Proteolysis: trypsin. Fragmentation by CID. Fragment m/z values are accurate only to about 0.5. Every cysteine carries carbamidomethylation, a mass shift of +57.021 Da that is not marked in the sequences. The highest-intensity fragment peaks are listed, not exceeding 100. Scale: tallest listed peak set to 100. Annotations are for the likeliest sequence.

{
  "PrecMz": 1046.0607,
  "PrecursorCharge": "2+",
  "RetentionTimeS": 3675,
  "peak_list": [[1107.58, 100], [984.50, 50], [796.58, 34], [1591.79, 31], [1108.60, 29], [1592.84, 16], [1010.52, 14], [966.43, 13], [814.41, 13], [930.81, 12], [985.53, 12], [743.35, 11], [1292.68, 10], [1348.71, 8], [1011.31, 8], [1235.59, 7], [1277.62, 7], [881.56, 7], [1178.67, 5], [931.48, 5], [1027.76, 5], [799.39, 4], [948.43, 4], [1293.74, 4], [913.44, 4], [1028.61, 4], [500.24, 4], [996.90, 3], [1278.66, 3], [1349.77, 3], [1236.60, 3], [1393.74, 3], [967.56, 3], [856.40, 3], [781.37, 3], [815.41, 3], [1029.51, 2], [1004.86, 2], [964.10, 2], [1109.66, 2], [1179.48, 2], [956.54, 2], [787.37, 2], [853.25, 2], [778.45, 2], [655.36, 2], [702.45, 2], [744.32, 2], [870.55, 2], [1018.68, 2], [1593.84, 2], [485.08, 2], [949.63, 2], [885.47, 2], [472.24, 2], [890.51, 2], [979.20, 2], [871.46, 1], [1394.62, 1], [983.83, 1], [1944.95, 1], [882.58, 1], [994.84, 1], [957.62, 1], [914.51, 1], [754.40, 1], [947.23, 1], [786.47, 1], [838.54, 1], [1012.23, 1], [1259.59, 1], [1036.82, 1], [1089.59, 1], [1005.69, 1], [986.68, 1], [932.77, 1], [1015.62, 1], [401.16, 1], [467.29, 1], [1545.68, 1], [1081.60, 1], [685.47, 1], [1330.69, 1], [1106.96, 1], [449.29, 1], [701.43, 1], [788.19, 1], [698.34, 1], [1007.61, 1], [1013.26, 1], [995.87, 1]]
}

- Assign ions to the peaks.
  y7+ 743.35
y8+ +A 814.41
y10+ +PV 1010.52
y11+ +P 1107.58
y13+ +GA 1235.59
y14+ +G 1292.68
y15+ +T 1393.74
y17+ +PT 1591.79
y17++ 796.58
y19++ +GL 881.56
y20++ +V 930.81
b5+ 500.24
b8+ +PTT 799.39
b9+ +G 856.40
b11+ +GA 984.50
b14+ +PPV 1277.62
b15+ +A 1348.71
y17-H2O++ 787.37
b8-H2O+ 781.37
b11-H2O+ 966.43
a11+ 956.54
y7+ iso1 744.32
y8+ iso1 815.41
b11-H2O+ iso1 967.56
b11+ iso1 985.53
y11+ iso1 1108.60
y13+ iso1 1236.60
b14+ iso1 1278.66
y14+ iso1 1293.74
b15+ iso1 1349.77
y15+ iso1 1394.62
y17+ iso1 1592.84

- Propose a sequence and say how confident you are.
  - VMVGLPTTGGAPPVAPVEEAAK (confidence 99%)

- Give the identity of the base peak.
  It is y11+ at m/z 1107.58: the last 11 residues (PPVAPVEEAAK), charge 1+.

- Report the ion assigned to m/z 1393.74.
  m/z 1393.74 is identified as y15+, representing the last 15 residues (TGGAPPVAPVEEAAK), charge 1+.